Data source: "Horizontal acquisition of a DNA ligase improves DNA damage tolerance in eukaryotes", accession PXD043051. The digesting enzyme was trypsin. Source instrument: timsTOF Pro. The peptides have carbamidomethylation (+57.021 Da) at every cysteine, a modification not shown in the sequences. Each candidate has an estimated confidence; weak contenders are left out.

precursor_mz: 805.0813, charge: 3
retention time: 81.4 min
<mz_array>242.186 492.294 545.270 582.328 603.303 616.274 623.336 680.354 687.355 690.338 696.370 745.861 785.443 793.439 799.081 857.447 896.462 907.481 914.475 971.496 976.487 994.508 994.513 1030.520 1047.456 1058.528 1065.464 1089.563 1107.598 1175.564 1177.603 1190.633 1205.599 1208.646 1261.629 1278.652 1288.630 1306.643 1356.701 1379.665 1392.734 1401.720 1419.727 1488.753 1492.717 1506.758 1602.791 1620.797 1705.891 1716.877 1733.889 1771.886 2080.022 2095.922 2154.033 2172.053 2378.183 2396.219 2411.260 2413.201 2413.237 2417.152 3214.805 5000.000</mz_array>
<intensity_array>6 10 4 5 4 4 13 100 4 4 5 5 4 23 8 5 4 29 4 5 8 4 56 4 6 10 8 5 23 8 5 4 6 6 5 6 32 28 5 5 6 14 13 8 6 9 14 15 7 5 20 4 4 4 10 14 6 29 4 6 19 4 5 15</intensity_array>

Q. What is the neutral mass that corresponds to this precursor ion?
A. Neutral mass: 2412.222 Da; formula: (m/z − 1.00728) × 3.

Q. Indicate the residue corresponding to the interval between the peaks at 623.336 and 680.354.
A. The gap comes to 57.018. The residue that fits is glycine (G), residue mass 57.021.

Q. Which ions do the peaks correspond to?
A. 492.294 (y4), 623.336 (y5), 680.354 (y6), 793.439 (y7), 907.481 (y8), 994.513 (y9), 1107.598 (y10), 1208.646 (y11), 2172.053 (y20), 242.186 (b2), 582.328 (b5), 857.447 (b7), 914.475 (b8), 971.496 (b9), 1058.528 (b10), 1205.599 (b11), 603.303 (b11²⁺), 1306.643 (b12), 1419.727 (b13), 1506.758 (b14), 1620.797 (b15), 1733.889 (b16), 1190.633 (y11-H2O), 2154.033 (y20-H2O), 896.462 (b8-H2O), 1288.630 (b12-H2O), 1401.720 (b13-H2O), 1488.753 (b14-H2O), 1602.791 (b15-H2O), 1177.603 (a11), 1278.652 (a12), 1705.891 (a16), 799.081 (prec-H2O³⁺), 2413.237 (prec), 616.274 (internal PNEFQ)

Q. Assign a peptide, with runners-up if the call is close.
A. LKPNEFQGGSFTISNLGMFGIR [0.99]

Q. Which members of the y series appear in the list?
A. y4, y5, y6, y7, y8, y9, y10, y11 and y20.